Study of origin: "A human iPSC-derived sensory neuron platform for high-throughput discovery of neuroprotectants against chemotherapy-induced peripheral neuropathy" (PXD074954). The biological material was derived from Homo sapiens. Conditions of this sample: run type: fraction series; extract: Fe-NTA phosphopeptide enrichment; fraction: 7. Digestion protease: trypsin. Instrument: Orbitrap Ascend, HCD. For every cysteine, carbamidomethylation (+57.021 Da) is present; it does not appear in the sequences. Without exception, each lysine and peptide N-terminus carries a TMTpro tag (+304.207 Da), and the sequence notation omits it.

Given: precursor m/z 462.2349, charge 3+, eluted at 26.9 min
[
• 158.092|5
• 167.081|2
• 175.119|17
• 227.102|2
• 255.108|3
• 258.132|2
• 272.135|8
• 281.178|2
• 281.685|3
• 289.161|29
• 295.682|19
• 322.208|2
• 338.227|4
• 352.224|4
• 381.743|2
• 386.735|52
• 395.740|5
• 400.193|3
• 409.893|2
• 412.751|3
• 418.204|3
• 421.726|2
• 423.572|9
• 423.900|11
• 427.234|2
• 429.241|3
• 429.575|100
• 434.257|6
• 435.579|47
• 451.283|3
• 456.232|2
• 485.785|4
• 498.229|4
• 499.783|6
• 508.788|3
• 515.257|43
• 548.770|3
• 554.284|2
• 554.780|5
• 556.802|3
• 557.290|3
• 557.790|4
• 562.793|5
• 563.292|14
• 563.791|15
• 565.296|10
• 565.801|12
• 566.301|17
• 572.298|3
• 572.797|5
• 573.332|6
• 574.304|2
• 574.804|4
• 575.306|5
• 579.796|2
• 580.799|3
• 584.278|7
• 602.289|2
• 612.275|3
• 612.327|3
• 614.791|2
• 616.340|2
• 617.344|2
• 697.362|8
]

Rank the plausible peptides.
ERLS[+79.9663]PENR, secure, 99%

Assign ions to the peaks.
- 175.12: y1
- 289.16: y2
- 418.20: y3
- 515.26: y4
- 258.13: y4^2+
- 434.26: b1
- 295.68: b2^2+
- 352.22: b3^2+
- 548.77: b6^2+
- 158.09: y1-17
- 272.14: y2-17
- 400.19: y3-18
- 498.23: y4-17
- 584.28: y5-98
- 697.36: y6-98
- 427.23: y7-98^2+
- 573.33: b2-17
- 386.74: b4-98^2+
- 499.78: b6-98^2+
- 556.80: b7-98^2+
- 429.58: p-98^3+
- 456.23: p-18^3+
- 227.10: int PE